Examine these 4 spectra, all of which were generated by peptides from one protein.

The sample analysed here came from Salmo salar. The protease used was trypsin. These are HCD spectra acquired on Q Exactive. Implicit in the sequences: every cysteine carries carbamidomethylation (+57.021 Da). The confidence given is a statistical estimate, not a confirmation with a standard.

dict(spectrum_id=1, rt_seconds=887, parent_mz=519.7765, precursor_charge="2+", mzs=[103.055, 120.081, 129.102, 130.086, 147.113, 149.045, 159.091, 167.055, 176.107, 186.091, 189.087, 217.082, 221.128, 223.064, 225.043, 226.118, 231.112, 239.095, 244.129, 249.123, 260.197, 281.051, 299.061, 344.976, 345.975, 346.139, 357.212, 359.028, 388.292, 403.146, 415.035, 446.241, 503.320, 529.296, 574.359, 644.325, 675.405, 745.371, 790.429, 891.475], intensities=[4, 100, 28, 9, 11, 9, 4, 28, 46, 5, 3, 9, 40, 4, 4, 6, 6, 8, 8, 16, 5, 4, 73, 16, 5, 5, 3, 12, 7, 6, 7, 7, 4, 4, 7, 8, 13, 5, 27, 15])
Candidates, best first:
* FTDTADKIK: 99%
Annotation: y1 (147.113), y2 (260.197), y3 (388.292), y4 (503.320), y5 (574.359), y6 (675.405), y7 (790.429), y8 (891.475), y8++ (446.241), b2 (249.123), y1-H2O (129.102), y1-NH3 (130.086), b2-H2O (231.112), b3-H2O (346.139), a2 (221.128), TD-CO internal (189.087), TD internal (217.082), DK internal (244.129), DKI internal (357.212), DTAD internal (403.146), immonium F (120.081)

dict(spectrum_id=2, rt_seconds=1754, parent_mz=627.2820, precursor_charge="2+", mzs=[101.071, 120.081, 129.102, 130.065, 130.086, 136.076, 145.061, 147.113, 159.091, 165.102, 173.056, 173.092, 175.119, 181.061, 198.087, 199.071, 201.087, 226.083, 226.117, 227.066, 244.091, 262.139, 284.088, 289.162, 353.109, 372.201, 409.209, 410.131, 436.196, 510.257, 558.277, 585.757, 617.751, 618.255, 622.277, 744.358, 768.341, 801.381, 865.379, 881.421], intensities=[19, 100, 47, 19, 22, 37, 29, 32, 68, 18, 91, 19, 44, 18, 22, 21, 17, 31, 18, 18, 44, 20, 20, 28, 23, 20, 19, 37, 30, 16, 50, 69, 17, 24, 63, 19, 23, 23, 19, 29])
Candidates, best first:
* DGAELEETFDK: 99%
Annotation: y1 (147.113), y2 (262.139), y3 (409.209), y4 (510.257), y6 (768.341), y7 (881.421), b2 (173.056), b3 (244.091), y1-H2O (129.102), y1-NH3 (130.086), y5-NH3 (622.277), b3-H2O (226.083), a2 (145.061), AE-CO internal (173.092), AE internal (201.087), immonium F (120.081)

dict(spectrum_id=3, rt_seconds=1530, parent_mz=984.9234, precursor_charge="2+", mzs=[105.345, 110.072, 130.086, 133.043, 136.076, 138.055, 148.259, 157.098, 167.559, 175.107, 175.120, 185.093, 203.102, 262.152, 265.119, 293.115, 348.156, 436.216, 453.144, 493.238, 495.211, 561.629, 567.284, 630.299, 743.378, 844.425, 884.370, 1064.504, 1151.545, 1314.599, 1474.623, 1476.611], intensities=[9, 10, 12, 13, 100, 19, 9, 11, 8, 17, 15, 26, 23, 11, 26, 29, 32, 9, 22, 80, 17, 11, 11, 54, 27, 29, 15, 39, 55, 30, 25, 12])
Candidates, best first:
* TTYECYSGYTLHGSSSR: 99%
Annotation: y1 (175.120), y2 (262.152), y4 (436.216), y5 (493.238), y6 (630.299), y7 (743.378), y8 (844.425), y10 (1064.504), y11 (1151.545), y12 (1314.599), y13 (1474.623), b2 (203.102), b4 (495.211), b12 (1476.611), b2-H2O (185.093), b3-H2O (348.156), a2 (175.107), TY internal (265.119), YE internal (293.115), YEC internal (453.144), immonium H (110.072), immonium C(cam) (133.043), immonium Y (136.076)

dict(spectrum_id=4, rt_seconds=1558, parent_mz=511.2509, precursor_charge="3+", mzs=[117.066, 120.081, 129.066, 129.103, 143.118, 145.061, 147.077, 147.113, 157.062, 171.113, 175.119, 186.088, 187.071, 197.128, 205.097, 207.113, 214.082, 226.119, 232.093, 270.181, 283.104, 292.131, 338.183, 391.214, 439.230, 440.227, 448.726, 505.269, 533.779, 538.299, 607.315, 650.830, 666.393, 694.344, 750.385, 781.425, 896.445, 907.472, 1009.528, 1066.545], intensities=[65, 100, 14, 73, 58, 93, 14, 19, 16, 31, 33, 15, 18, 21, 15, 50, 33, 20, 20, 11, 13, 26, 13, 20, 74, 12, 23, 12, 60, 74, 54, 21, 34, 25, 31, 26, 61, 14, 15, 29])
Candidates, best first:
* SGSSFGIDDKVTYR: 95%
Annotation: y1 (175.119), y2 (338.183), y3 (439.230), y4 (538.299), y5 (666.393), y6 (781.425), y6++ (391.214), y7 (896.445), y7++ (448.726), y8 (1009.528), y8++ (505.269), y9 (1066.545), y9++ (533.779), y10++ (607.315), y11++ (650.830), y12++ (694.344), b2 (145.061), b3 (232.093), b3-H2O (214.082), a2 (117.066), GI-CO internal (143.118), GI internal (171.113), FG internal (205.097), SFG internal (292.131), immonium F (120.081)

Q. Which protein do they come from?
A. C3/C5 convertase (LOC106602980, A0A1S3RH23).

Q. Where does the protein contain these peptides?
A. TTYECYSGYTLHGSSSR (119-135), SGSSFGIDDKVTYR (172-185), DGAELEETFDK (449-459), FTDTADKIK (525-533).

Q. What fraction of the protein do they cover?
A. 51 of 772 residues, which is 7%.